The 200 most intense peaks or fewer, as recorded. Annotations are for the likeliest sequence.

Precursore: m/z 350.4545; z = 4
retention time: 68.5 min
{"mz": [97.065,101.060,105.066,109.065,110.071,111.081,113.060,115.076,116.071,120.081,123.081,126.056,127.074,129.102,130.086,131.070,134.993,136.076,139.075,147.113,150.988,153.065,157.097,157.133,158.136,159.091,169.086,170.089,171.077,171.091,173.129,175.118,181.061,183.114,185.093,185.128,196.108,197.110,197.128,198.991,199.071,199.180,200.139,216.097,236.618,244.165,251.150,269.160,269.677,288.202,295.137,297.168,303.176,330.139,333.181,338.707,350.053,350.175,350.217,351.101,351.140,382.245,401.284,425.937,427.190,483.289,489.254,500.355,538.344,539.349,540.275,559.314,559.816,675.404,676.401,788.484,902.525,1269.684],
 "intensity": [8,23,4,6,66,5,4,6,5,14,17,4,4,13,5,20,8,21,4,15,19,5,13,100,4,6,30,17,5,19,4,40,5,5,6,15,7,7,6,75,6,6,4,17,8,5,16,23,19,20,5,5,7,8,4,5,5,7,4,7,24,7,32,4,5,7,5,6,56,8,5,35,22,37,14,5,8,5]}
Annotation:
110.071,immonium H
157.097,internal-PS-CO
157.133,a2
158.136,a2 13C
175.118,y1
185.093,internal-PS
185.128,b2
216.097,internal-SQ
251.150,internal-IH
269.677,y4++
288.202,y2
330.139,internal-SQN
401.284,y3
427.190,internal-PSQN
538.344,y4
539.349,y4 13C
540.275,internal-PSQNI
559.314,y9++
559.816,y9++ 13C
675.404,y5
788.484,y6
902.525,y7
First choice: ALPSQNIHHLIR
P(correct): 99%
Theoretical neutral mass: 1397.7892 Da
Precursor mass error: -0.2 ppm
Explained intensity: 49%
Bonds covered: 9 of 11
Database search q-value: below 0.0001
Measured neutral mass: 1397.789 Da

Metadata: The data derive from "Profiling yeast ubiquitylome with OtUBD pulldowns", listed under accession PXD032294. The sample was taken from Saccharomyces cerevisiae. The sample: material: whole cell lysate, affinity pulldown eluate; medium: YPD; time: mid-exponential phase. Proteins were cut into peptides with trypsin. Note that the instrument was Q Exactive.